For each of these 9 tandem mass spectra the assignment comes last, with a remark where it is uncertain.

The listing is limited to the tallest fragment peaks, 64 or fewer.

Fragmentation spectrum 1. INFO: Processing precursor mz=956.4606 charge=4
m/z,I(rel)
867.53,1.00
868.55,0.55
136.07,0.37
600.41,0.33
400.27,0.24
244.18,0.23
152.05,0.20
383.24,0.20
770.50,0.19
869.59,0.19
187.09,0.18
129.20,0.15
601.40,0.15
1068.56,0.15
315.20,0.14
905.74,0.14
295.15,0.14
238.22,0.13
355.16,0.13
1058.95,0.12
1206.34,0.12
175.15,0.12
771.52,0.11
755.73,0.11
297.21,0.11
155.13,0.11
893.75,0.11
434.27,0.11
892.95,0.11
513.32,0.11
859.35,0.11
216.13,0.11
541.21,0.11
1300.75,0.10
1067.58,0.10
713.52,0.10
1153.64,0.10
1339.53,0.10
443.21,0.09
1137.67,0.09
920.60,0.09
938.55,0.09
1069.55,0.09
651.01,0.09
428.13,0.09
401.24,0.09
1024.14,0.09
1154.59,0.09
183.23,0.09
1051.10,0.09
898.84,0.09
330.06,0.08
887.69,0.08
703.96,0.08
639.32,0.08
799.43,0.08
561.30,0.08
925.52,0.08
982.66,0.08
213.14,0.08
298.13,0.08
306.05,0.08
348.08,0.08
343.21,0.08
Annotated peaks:
175.15	y(1)
400.27	y(3)
513.32	y(4)
600.41	y(5)
713.52	y(6)
770.50	y(7)
867.53	y(8)
434.27	y(8)(2+)
982.66	y(9)
1153.64	y(11)
1058.95	y(20)(2+)
1339.53	y(25)(2+)
925.52	y(26)(3+)
187.09	b(2)
244.18	b(3)
343.21	b(4)
383.24	y(3)-NH3
639.32	b(7)-H2O
216.13	a(3)
315.20	a(4)
401.24	y(3) M+1
601.40	y(5) M+1
771.52	y(7) M+1
1154.59	y(11) M+1
Potential peptides:
- GEGVSQVGPGT(ph)PPAPES(ph)PRKPISGVQGNDPGISLPQR (prob. 0.70)
- GEGVSQVGPGT(ph)PPAPESPRKPIS(ph)GVQGNDPGISLPQR (prob. 0.10)
- GEGVS(ph)QVGPGTPPAPES(ph)PRKPISGVQGNDPGISLPQR (prob. 0.10)

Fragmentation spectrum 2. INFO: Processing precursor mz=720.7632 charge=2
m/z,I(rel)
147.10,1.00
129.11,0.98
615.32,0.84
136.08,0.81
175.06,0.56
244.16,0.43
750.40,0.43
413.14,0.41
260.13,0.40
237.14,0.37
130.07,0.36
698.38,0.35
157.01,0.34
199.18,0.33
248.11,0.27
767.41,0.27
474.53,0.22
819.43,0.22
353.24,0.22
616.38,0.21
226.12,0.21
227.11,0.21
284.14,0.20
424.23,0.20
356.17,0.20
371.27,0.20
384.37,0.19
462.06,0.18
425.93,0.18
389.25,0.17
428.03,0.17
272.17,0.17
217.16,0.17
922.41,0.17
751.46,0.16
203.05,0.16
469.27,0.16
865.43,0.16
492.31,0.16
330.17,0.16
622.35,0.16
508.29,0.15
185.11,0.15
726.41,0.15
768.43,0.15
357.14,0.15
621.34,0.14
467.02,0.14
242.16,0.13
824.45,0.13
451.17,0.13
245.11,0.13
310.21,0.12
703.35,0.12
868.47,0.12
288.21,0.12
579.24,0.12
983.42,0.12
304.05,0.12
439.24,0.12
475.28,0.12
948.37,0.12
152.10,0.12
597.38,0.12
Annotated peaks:
260.13	y(2)
389.25	y(3)
615.32	y(5)
175.06	b(2)
129.11	y(1)-H2O
242.16	y(2)-H2O
371.27	y(3)-H2O
597.38	y(5)-H2O
698.38	y(6)-H3PO4
865.43	y(7)-H3PO4
157.01	b(2)-H2O
244.16	b(3)-H2O
147.10	y(1) or a(2)
616.38	y(5) M+1
Potential peptides:
- SSSDTS(ph)T(ph)PEELK (prob. 0.40)
- SSS(ph)DTST(ph)PEELK (prob. 0.25)
- SS(ph)SDTST(ph)PEELK (prob. 0.10)
- SSSDT(ph)ST(ph)PEELK (prob. 0.10)

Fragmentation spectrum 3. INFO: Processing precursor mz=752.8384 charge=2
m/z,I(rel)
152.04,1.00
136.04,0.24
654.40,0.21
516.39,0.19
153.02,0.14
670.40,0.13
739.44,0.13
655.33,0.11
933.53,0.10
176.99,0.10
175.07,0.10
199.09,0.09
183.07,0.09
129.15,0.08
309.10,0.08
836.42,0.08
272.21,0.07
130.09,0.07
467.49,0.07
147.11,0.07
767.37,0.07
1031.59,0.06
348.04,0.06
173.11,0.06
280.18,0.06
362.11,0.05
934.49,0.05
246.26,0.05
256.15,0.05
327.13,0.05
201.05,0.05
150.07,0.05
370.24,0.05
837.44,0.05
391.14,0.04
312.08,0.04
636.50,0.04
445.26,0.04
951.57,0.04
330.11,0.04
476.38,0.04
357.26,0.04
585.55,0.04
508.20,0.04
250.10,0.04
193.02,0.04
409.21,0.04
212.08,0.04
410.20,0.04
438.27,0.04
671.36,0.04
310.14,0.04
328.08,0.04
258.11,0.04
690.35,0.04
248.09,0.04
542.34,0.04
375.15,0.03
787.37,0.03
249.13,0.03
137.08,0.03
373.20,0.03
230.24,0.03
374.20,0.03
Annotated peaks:
147.11	y(1)
246.26	y(2)
445.26	y(4)
670.40	y(6)
1031.59	y(9)
516.39	y(9)(2+)
201.05	b(2)
258.11	b(3)
129.15	y(1)-H2O
357.26	y(3)-NH3
739.44	y(7)-H3PO4
836.42	y(8)-H3PO4
933.53	y(9)-H3PO4
183.07	b(2)-H2O
327.13	b(4)-H2O
173.11	a(2)
230.24	a(3)
671.36	y(6) M+1
Potential peptides:
- EAGSEPPS(ph)PQAQVK (prob. 0.99)
Mass error: +1.1 ppm
Intensity explained: 26%

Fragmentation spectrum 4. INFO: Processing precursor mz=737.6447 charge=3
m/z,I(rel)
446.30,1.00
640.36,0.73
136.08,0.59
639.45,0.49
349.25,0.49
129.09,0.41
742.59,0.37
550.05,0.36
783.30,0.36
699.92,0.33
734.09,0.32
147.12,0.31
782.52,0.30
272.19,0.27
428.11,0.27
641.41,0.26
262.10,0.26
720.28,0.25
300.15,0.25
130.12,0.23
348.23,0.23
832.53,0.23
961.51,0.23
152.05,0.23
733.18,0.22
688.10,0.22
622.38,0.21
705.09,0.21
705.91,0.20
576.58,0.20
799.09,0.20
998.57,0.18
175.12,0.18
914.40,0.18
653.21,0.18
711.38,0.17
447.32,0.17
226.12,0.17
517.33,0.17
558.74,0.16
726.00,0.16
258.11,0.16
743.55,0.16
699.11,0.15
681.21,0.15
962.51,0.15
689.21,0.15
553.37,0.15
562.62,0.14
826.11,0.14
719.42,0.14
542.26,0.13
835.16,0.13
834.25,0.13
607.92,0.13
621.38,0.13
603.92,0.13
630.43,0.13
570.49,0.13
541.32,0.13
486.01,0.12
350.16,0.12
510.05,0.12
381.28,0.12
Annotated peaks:
147.12	y(1)
262.10	y(2)
349.25	y(3)
175.12	y(3)(2+)
446.30	y(4)
517.33	y(5)
630.43	y(6)
832.53	y(8)
961.51	y(9)
550.05	y(10)(2+)
734.09	b(13)(2+)
129.09	y(1)-H2O
914.40	b(9)-H3PO4
742.59	b(14)-H3PO4(2+)
782.52	b(14)-H2O(2+)
799.09	b(15)-H3PO4(2+)
711.38	a(6)
705.09	p-H3PO4(3+)
350.16	y(3) M+1
447.32	y(4) M+1
962.51	y(9) M+1
Potential peptides:
- QRGSET(ph)GSETHESDLAPSDK (prob. 0.45)
- QRGSETGS(ph)ETHESDLAPSDK (prob. 0.30)
- QRGS(ph)ETGSETHESDLAPSDK (prob. 0.15)
- QRGSETGSET(ph)HESDLAPSDK (prob. 0.10)

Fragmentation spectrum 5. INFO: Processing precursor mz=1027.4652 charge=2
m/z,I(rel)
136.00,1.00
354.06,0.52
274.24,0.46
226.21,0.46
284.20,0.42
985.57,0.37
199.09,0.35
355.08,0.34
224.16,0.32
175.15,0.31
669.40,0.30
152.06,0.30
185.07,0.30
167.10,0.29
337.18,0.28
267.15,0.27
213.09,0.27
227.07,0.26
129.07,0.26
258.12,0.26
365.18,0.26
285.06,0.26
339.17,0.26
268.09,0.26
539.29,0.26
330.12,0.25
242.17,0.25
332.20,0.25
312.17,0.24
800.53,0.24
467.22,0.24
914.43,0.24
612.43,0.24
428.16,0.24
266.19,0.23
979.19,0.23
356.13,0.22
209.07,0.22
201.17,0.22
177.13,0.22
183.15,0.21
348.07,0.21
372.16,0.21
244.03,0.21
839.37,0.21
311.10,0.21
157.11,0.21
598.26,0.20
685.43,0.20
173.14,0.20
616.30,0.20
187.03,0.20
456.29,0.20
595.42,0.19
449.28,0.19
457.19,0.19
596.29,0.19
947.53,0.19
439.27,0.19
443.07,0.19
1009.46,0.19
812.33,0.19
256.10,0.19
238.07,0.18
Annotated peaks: nothing assigned
Potential peptides: unassigned

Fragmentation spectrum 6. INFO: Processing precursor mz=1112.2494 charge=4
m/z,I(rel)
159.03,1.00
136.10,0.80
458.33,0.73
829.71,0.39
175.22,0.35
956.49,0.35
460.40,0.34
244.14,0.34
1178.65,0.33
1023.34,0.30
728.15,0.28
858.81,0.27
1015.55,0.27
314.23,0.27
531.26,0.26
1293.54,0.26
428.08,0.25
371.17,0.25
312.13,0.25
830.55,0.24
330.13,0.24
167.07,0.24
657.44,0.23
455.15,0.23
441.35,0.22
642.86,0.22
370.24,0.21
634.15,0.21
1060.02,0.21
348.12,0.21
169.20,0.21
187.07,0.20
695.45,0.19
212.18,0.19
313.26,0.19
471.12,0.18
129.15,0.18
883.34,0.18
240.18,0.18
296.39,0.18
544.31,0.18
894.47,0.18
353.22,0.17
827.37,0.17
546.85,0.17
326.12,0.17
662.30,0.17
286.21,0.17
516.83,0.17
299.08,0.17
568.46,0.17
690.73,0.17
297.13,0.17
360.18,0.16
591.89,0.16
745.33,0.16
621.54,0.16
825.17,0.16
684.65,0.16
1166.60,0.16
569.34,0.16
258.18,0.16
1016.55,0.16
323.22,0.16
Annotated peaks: nothing assigned
Potential peptides: not identified

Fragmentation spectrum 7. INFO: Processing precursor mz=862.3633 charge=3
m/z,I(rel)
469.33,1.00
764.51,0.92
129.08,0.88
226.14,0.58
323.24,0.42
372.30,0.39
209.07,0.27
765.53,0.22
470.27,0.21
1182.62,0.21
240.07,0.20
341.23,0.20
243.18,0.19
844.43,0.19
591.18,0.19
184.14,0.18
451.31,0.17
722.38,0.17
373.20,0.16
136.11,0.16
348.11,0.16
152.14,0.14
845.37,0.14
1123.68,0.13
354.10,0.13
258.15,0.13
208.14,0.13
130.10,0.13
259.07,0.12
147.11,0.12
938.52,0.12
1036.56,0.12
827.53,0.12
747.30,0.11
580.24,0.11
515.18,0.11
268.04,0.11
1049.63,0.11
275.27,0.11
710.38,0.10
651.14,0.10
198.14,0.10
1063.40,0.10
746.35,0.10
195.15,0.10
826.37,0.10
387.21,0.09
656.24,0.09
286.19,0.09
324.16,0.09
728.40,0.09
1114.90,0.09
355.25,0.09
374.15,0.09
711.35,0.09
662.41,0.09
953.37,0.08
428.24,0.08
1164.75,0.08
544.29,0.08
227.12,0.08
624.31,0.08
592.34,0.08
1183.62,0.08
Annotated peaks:
147.11	y(1)
195.15	y(3)(2+)
226.14	b(2)
323.24	b(3)
451.31	b(4)
580.24	b(5)
1182.62	b(10)
656.24	b(11)(2+)
129.08	y(1)-H2O
243.18	y(2)-H2O
372.30	y(3)-NH3
208.14	b(2)-H2O
209.07	b(2)-NH3
1036.56	b(9)-H2O
198.14	a(2)
1183.62	b(10) M+1
Potential peptides:
- KPPQEEESEKEEDESS(ph)EEKNK (prob. 0.60)
- KPPQEEESEKEEDES(ph)SEEKNK (prob. 0.30)
- KPPQEEES(ph)EKEEDESSEEKNK (prob. 0.10)

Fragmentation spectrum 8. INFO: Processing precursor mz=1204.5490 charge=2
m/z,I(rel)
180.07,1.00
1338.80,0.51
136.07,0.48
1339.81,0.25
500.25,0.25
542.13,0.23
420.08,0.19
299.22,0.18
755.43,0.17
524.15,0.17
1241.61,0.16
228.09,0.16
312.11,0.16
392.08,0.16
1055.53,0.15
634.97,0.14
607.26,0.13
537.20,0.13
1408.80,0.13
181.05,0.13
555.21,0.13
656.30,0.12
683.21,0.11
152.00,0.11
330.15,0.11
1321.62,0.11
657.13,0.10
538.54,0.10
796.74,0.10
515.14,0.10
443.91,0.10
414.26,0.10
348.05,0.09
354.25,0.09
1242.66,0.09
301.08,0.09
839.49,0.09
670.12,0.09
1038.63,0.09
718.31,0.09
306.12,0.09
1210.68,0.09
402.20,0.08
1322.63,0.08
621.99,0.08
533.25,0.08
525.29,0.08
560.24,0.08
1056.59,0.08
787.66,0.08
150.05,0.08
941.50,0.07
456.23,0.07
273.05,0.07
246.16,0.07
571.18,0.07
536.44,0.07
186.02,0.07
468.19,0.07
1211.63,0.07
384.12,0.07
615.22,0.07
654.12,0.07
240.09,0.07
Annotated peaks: nothing assigned
Potential peptides: unidentified

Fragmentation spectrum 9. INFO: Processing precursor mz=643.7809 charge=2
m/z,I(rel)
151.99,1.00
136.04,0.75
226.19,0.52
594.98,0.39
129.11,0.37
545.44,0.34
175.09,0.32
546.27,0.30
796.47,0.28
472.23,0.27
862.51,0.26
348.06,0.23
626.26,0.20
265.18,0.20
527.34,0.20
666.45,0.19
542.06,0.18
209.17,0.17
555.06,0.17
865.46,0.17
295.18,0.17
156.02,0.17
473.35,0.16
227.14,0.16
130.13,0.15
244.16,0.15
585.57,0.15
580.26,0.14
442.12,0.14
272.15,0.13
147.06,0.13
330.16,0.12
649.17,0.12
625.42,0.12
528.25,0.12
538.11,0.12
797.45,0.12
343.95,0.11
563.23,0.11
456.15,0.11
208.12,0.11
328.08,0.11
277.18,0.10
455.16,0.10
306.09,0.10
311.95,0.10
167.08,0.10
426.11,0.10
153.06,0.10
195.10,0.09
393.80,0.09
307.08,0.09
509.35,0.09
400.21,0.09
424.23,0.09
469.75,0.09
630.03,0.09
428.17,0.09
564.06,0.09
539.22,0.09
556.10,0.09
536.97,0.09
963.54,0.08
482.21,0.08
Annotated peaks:
175.09	y(1)
226.19	b(2)
796.47	y(8)-H3PO4
963.54	y(9)-H3PO4
208.12	b(2)-H2O
209.17	b(2)-NH3
295.18	b(3)-H3PO4
472.23	y(4) or b(4)-H2O
594.98	p-H3PO4(2+)
Potential peptides:
- KPS(ph)PSAS(ph)PTVR (prob. 0.60)
- KPS(ph)PS(ph)ASPTVR (prob. 0.35)

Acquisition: The sample material stems from Mus musculus. Instrument used: Orbitrap Fusion Lumos. Expect fragment mass errors of up to 0.5 m/z.